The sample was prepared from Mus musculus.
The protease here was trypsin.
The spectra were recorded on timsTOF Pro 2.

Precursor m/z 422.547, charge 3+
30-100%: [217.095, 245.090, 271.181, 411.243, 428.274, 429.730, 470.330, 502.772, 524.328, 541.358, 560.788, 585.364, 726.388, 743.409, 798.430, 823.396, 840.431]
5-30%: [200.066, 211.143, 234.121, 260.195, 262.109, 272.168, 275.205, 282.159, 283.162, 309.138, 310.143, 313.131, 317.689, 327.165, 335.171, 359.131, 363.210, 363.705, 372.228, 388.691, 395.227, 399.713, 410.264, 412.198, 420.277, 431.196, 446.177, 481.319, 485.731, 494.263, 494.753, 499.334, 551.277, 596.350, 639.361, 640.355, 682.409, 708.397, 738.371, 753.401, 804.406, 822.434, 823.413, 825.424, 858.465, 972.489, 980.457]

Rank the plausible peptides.
#1 FNFNSDLRPR, very strong, 98%

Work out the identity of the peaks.
524.328: y4-NH3, 840.431: y7-NH3, 271.181: y4²⁺, 411.243: y3-NH3, 726.388: y6-NH3, 245.090: b2-NH3, 743.409: y6, 428.274: y3, 502.772: y8²⁺, 541.358: y4, 272.168: y2, 234.121: a2, 494.263: y8-NH3²⁺, 363.210: y6-H2O²⁺, 363.705: y6-NH3²⁺, 639.361: y5-NH3, 551.277: y9-NH3²⁺, 410.264: y3-H2O

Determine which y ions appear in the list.
y2, y3, y4, y6 and y8.

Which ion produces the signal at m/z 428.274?
m/z 428.274 is y3: the last 3 residues (RPR), charge 1+.

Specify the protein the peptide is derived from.
Transcobalamin-2 (Tcn2, O88968), residues 212 to 221.

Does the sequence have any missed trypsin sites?
The peptide contains none.